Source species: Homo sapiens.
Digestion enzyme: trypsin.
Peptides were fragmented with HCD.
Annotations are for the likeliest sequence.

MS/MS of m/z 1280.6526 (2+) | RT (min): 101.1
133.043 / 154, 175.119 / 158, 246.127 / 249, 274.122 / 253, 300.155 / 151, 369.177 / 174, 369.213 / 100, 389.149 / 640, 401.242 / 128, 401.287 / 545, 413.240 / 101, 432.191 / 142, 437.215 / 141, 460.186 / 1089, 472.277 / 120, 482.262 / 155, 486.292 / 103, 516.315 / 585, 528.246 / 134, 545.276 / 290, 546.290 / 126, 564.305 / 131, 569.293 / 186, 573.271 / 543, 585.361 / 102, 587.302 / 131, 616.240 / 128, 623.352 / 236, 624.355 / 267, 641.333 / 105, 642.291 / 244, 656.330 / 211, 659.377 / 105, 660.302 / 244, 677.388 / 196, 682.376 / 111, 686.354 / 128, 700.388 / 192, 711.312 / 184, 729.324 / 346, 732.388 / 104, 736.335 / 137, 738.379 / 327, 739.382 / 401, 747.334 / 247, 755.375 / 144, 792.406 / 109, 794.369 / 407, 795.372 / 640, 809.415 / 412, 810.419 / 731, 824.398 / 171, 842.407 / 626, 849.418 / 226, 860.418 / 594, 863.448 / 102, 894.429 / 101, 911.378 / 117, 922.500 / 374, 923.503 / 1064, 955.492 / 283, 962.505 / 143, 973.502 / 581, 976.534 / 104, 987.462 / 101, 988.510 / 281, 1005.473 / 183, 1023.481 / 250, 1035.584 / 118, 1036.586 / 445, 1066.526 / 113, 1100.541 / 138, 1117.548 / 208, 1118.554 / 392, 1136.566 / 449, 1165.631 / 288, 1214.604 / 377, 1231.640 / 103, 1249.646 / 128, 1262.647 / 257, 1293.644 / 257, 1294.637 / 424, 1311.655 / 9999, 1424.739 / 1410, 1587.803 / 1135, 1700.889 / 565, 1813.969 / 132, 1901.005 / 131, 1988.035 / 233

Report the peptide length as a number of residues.
22 residues long.

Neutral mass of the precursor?
Evaluating 2 × (m/z − 1.00728) gives 2559.291 Da.

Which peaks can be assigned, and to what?
a1 = 133.043; y1 = 175.119; a2 = 246.127; b2 = 274.122; int LDA = 300.155; b3 = 389.149; int ISSL = 401.242; y3 = 401.287; int LDAI = 413.240; a4 = 432.191; b4 = 460.186; y4 = 516.315; a5 = 545.276; b5 = 573.271; b6-H2O = 642.291; y11^2 = 656.330; b6 = 660.302; b7-H2O = 729.324; y6 = 732.388; b7 = 747.334; b8-H2O = 842.407; b8 = 860.418; b9-H2O = 955.492; b9 = 973.502; y8 = 988.510; y9 = 1117.548; b10-H2O = 1118.554; b10 = 1136.566; y10 = 1214.604; b11-H2O = 1231.640; b11 = 1249.646; y11-H2O = 1293.644; y11-NH3 = 1294.637; y11 = 1311.655; y12 = 1424.739; y13 = 1587.803; y15 = 1813.969; y16 = 1901.005; y17 = 1988.035

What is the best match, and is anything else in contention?
C(cam)LDAISSLLYLPPEQQTDDLLR
Certainty: 99%